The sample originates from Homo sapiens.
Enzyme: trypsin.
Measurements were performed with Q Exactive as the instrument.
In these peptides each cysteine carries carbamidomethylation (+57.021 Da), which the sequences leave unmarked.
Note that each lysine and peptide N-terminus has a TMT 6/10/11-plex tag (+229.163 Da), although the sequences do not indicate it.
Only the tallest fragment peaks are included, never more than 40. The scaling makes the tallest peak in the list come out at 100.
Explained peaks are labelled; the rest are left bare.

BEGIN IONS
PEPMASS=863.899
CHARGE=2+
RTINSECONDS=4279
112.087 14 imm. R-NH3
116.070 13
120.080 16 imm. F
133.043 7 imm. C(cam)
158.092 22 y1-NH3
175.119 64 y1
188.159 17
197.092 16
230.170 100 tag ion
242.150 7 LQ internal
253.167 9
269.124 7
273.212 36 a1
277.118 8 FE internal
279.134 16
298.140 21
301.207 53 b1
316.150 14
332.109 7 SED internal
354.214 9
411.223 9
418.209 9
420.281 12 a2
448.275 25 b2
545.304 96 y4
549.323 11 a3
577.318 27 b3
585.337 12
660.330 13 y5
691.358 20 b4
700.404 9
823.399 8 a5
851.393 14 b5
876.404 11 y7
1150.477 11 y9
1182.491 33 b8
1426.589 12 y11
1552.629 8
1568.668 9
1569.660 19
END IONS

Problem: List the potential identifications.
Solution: AFENCSEDLQER, firm

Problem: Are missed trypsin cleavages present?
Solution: No site was missed.

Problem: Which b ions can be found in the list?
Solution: b1, b2, b3, b4, b5 and b8.